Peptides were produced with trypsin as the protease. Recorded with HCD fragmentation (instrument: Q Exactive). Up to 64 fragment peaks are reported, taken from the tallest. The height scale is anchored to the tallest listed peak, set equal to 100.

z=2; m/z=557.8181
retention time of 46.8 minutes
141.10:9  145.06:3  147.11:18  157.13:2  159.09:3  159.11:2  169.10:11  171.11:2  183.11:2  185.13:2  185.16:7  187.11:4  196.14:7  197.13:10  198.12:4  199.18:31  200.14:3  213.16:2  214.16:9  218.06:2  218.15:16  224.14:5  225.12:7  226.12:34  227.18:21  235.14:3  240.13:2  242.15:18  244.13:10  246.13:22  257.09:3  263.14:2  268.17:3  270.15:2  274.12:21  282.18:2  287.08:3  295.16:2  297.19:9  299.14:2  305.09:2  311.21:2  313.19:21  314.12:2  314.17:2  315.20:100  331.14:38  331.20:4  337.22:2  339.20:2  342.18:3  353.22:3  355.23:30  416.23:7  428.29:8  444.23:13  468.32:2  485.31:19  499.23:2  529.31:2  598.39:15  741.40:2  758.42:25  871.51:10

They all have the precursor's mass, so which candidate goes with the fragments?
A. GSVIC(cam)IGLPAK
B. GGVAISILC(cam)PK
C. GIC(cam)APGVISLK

GSVIC(cam)IGLPAK, choice A.

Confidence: 0.99
Peaks accounted for: 147.11: y1, 218.15: y2, 315.20: y3, 428.29: y4, 485.31: y5, 598.39: y6, 758.42: y7, 871.51: y8, 145.06: b2, 244.13: b3, 200.14: y2-H2O, 297.19: y3-H2O, 741.40: y7-NH3, 226.12: b3-H2O, 339.20: b4-H2O, 499.23: b5-H2O, 141.10: int. PA-CO, 159.11: int. SV-CO, 169.10: int. PA, 171.11: int. IG, 185.16: int. VI-CO, 187.11: int. SV, 213.16: int. VI, 246.13: int. IC(cam)-CO, 268.17: int. GLP, 274.12: int. IC(cam), 282.18: int. LPA, 331.14: int. C(cam)IG, 444.23: int. IC(cam)IG